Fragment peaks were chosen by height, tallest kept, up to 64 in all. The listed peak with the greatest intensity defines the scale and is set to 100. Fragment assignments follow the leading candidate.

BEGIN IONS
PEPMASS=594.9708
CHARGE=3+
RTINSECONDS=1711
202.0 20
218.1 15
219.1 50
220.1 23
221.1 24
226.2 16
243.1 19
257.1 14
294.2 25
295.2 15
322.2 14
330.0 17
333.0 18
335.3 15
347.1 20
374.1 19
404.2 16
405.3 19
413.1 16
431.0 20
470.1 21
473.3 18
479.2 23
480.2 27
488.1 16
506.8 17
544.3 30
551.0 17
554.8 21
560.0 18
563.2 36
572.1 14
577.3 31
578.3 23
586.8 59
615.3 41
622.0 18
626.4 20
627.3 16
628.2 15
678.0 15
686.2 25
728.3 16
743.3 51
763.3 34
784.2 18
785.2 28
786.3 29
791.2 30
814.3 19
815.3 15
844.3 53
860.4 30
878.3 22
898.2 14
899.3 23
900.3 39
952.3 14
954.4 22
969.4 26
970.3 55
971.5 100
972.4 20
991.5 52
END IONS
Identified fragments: none
Sequence: unidentified
Precursor neutral mass: 1781.891 Da

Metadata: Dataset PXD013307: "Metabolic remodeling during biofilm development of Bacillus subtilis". The biological source of the sample is Bacillus subtilis subsp. subtilis NCIB 3610 = ATCC 6051 = DSM 10. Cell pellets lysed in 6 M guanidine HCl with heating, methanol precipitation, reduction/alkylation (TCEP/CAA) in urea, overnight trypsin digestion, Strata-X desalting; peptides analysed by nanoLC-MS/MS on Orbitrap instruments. Recorded for this sample: strain: NCIB 3610; material: pellicle biofilm cells; time: 28 h. Peptides were produced with trypsin as the protease. The experiment used HCD for fragmentation. Fragments were measured at unit resolution, so match them within 0.5 m/z.